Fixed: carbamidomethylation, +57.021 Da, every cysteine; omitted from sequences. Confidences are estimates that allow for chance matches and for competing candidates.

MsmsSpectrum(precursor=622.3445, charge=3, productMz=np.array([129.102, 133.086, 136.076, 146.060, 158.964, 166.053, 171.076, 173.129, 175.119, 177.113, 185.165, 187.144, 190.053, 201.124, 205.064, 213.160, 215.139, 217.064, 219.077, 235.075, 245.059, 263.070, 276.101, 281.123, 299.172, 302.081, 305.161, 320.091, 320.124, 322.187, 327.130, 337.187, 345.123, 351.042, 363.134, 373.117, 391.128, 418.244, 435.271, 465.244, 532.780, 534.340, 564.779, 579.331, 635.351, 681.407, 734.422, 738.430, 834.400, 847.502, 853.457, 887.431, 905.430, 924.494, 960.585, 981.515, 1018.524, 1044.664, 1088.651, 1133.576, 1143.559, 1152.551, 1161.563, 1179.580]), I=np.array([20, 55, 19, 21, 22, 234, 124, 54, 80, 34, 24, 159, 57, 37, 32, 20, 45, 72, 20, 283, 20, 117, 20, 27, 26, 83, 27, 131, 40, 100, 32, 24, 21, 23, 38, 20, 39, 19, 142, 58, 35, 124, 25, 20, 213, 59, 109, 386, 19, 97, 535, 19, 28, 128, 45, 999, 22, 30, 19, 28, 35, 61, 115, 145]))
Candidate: TIGSTIGM[Oxidation]GAILVGLGAW[Trp->Kynurenin]K - 40%; alternatively other - 60%
Observed mass: 1864.012 Da
Fragment matches: 635.35 -> y6 | 187.14 -> a2 | 734.42 -> y7 | 847.50 -> y8 | 465.24 -> y4 | 215.14 -> b2 | 960.59 -> y9 | 905.43 -> b10 | 337.19 -> y2 | 1018.52 -> b11 | 129.10 -> y1-H2O | 834.40 -> b9 | 887.43 -> b10-H2O | 1088.65 -> y11

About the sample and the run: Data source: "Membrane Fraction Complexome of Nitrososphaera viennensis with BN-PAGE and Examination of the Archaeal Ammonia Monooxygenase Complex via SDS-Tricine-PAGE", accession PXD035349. Sample from Nitrososphaera viennensis EN76. Sample details: strain: EN76; material: membrane fraction; medium: freshwater medium with ammonium chloride and pyruvate; setting: continuous bioreactor culture; extract: n-dodecyl-beta-D-maltoside solubilised membrane proteins, gel bands. Protease for the digest: trypsin. Analysis was carried out on Q Exactive HF. Where isotope peaks gave a fragment's charge, it was converted to its singly charged m/z.